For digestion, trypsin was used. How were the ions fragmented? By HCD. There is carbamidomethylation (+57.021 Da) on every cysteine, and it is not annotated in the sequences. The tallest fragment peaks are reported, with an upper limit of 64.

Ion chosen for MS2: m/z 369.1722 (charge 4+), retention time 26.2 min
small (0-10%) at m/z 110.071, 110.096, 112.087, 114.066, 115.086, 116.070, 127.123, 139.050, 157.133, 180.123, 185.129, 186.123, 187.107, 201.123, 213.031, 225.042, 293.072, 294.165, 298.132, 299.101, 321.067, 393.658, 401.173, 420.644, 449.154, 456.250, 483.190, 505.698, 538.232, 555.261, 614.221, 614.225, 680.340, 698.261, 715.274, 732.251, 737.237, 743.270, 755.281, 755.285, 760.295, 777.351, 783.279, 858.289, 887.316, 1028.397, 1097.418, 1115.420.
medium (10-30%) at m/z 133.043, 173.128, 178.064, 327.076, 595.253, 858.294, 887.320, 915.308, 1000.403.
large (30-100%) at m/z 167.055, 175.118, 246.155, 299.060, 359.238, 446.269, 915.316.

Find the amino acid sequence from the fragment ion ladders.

The neutral mass calculated from the precursor m/z 369.1722 and charge 4+ is 1472.660 Da.

y ions: C-terminus first, starting mass water plus a proton (19.018):
y1 175.118: +156.100 = R
y2 246.155: +71.037 = A
y3 359.238: +113.083 = L/I
y4 446.269: +87.031 = S
Beyond the last y ion, up to the whole peptide (MH+): 1027.40 = a stretch that the mass alone does not identify

b ions: N-terminus first, starting mass one proton (1.007):
b2 321.067: +320.060 = tentatively C(+57.02) + C(+57.02)
b4 614.225: +293.158 = perhaps H + R (order unknown)
b5 743.270: +129.045 = E
b6 858.294: +115.024 = D
b7 915.316: +57.022 = G
b8 1028.397: +113.081 = L/I
b9 1115.420: +87.023 = S
Last b ion to MH+ minus water: 340.24 = a stretch that the mass alone does not identify

Partial sequence: [320.060][293.158]EDGLSLAR. I and L are not distinguished.

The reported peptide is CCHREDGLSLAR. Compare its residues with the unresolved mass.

C(cam)C(cam) weighs 320.061, for the gap of 320.060.
HR weighs 293.160, for the gap of 293.158.
The whole peptide comes to 1472.661 Da, against 1472.660 measured.

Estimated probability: 99%
Assignments:
- 246.155: y2
- 915.316: b7
- 359.238: y3
- 175.118: y1
- 446.269: y4
- 858.294: b6
- 173.128: LS-CO internal
- 1000.403: a8
- 133.043: a1
- 887.320: a7
- 1097.418: b9-H2O
- 449.154: b7-H2O^2
- 110.071: H immonium
- 1028.397: b8
- 538.232: HRED internal
- 743.270: b5
- 321.067: b2
- 614.225: b4
- 201.123: LS internal
- 420.644: b6-H2O^2
- 299.101: b4-NH3^2
- 180.123: y3^2
- 715.274: a5
- 157.133: LA-CO internal
- 1115.420: b9
- 112.087: R-NH3 immonium
- 293.072: a2
- 294.165: HR internal
- 401.173: RED internal
- 185.129: LA internal
- 505.698: b8-H2O^2